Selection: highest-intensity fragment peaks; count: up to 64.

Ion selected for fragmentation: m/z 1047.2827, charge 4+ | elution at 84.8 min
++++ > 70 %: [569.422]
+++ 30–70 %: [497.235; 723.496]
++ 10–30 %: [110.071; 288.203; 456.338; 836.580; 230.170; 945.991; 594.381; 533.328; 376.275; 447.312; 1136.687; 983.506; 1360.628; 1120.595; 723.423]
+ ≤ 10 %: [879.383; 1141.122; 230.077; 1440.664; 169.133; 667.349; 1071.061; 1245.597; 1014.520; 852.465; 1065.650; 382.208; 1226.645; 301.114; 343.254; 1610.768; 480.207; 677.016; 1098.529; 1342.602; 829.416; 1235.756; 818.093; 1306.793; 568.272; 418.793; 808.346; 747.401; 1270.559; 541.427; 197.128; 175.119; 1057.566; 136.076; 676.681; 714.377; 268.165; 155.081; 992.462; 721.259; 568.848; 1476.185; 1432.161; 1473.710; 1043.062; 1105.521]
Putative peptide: (+229.16)-ILIPGINDAVAPVTDEEHALYDHIDFDMEEFAK(+229.16) [firm, 99%]
Monoisotopic mass: 4185.1022 Da
Intensity explained: 74%
Species: Mus musculus
Measured neutral mass: 4185.102 Da
Order not fixed by the main ion series: P4-G5, N7-D8, P12-V13, T14-E17, A19-D22
Marked peaks:
m/z 376.275: y1
m/z 447.312: y2
m/z 594.381: y3
m/z 723.423: y4
m/z 852.465: y5
m/z 983.506: y6
m/z 1098.529: y7
m/z 1245.597: y8
m/z 1360.628: y9
m/z 1473.710: y10
m/z 1610.768: y11
m/z 1105.521: y16²⁺
m/z 1342.602: y20²⁺
m/z 1440.664: y22²⁺
m/z 1476.185: y23²⁺
m/z 343.254: b1
m/z 456.338: b2
m/z 569.422: b3
m/z 723.496: b5
m/z 836.580: b6
m/z 1065.650: b8
m/z 1136.687: b9
m/z 1235.756: b10
m/z 1306.793: b11
m/z 1057.566: b18²⁺
m/z 992.462: y14-H2O²⁺
m/z 1432.161: y22-NH3²⁺
m/z 1141.122: b20-NH3²⁺
m/z 541.427: a3
m/z 155.081: internal PG
m/z 169.133: internal PV-CO
m/z 197.128: internal PV
m/z 230.077: internal ND
m/z 268.165: internal IPG
m/z 301.114: internal NDA
m/z 382.208: internal PGIN
m/z 497.235: internal PGIND
m/z 568.272: internal PGINDA
m/z 110.071: imm H
m/z 136.076: imm Y
m/z 230.170: intact tag

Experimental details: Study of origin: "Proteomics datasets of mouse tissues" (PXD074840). Source species: Mus musculus. Experimental condition: strain: C57BL/6N; sex: male and female mixed in TMT set. The proteins underwent trypsin digestion. The fragmentation method was HCD, and the measurements were made on Orbitrap Exploris 240.